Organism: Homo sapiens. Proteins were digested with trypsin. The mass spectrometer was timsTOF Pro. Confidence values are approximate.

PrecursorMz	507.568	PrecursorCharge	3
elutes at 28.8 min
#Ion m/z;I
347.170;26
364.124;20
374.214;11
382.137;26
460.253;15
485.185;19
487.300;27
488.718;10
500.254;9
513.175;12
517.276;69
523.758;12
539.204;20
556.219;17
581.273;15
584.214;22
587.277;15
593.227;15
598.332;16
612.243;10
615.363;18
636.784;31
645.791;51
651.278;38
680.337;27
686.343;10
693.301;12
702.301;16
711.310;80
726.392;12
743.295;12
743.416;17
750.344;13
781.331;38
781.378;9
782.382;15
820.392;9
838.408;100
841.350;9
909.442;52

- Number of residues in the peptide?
  14 amino acid residues.

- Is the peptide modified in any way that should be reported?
  No, none.

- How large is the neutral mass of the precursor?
  Taking the proton mass 1.00728 off the m/z and then multiplying by 3 gives 1519.682 Da.

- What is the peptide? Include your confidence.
  VMEDHAGTYGLGDR, 0.99

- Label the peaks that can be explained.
  347.170 y3, 364.124 EDH-H2O internal, 382.137 EDH internal, 460.253 y4, 500.254 y5-NH3, 513.175 MEDH internal, 517.276 y5, 523.758 y10++, 581.273 y11++, 612.243 b5, 636.784 y12-H2O++, 645.791 y12++, 680.337 y6, 702.301 y13-H2O++, 711.310 y13++, 781.378 y7, 820.392 y8-H2O, 838.408 y8, 841.350 b8, 909.442 y9

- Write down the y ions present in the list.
  y3, y4, y5, y6, y7, y8, y9, y10, y11, y12 and y13.

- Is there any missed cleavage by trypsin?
  No.